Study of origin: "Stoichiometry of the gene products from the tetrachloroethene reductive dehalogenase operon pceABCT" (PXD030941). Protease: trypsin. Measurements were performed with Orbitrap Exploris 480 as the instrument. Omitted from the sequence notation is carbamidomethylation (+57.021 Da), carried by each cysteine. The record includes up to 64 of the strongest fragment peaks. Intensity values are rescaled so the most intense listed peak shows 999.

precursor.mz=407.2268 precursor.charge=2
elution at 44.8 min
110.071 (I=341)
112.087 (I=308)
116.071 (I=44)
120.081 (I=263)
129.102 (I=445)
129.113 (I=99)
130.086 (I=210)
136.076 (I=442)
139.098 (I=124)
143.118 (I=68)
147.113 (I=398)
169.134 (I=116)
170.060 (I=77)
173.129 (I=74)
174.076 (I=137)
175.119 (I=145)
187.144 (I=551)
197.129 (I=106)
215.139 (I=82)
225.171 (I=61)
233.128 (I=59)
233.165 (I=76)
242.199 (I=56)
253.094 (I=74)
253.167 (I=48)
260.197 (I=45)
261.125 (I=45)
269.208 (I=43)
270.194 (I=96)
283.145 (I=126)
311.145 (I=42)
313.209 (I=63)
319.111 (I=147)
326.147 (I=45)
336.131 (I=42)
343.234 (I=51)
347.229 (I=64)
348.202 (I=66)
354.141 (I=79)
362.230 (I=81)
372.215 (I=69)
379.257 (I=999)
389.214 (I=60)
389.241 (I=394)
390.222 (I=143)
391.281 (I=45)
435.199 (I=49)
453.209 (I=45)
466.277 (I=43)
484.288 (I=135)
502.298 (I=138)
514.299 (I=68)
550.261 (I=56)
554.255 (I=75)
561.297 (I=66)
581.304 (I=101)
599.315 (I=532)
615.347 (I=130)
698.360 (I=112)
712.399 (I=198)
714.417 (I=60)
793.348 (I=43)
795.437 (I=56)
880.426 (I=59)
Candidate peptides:
1. TLDHTVK (0.99)
Mods: none; Chemical formula: C35H60N10O12; Monoisotopic mass: 812.4392 Da; Precursor error: -0.2 ppm; Bond coverage: 5 of 6; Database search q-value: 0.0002; Precursor neutral mass: 812.439 Da
What each peak is: 110.071 immonium H, 129.102 y1-18, 130.086 y1-17, 147.113 y1, 187.144 a2, 197.129 b2-18, 215.139 b2, 336.131 internal DHT-18, 347.229 y3, 354.141 internal DHT, 453.209 internal DHTV, 466.277 y4-18, 484.288 y4, 550.261 b5-18, 581.304 y5-18, 599.315 y5, 712.399 y6